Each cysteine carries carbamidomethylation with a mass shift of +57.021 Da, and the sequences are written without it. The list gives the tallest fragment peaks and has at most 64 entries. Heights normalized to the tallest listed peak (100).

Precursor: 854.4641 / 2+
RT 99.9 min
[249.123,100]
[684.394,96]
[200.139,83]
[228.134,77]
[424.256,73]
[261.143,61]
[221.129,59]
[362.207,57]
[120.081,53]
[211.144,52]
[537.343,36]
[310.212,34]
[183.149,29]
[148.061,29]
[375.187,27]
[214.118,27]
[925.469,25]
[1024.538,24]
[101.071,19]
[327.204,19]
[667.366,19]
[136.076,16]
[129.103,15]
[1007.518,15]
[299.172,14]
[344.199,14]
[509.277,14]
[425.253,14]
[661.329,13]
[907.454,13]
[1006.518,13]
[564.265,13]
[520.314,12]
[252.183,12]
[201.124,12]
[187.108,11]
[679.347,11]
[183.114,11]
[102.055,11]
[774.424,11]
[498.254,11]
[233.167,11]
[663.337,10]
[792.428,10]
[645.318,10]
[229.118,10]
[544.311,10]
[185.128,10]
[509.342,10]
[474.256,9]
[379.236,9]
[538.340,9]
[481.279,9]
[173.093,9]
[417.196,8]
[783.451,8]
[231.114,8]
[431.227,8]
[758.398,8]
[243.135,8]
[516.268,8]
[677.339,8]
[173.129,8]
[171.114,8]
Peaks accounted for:
  148.061 y1
  261.143 y2
  375.187 y3
  474.256 y4
  684.394 y6
  783.451 y7
  249.123 b2
  362.207 b3
  509.277 b4
  925.469 b8
  1024.538 b9
  243.135 y2-H2O
  667.366 y6-NH3
  231.114 b2-H2O
  344.199 b3-H2O
  679.347 b6-H2O
  792.428 b7-H2O
  907.454 b8-H2O
  1006.518 b9-H2O
  221.129 a2
  481.279 a4
  173.129 internal SL-CO
  183.114 internal SL-H2O
  183.149 internal PL-CO
  200.139 internal NL-CO
  201.124 internal SL
  211.144 internal PL
  214.118 internal VN
  228.134 internal NL
  229.118 internal LD
  310.212 internal VPL
  327.204 internal LVN
  417.196 internal TSLD
  424.256 internal PLVN
  537.343 internal PLVNL
  102.055 imm. E
  120.081 imm. F
  1007.518 b9-H2O isotope
Top hit: TFLFTSLDVPLVNLE
Match probability: 0.99
Elemental formula: C81H126N16O24; Matched intensity: 80%; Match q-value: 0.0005; Source protein: Coatomer subunit gamma (AXG93_2839s1150, A0A176VDS9); Termini: one end was not made by the enzyme

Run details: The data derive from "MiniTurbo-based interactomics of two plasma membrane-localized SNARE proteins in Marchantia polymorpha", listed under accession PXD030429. Sampled organism(s): Marchantia polymorpha. The proteins were cleaved with trypsin. The mass spectrometer used was Q Exactive, with HCD as the fragmentation method.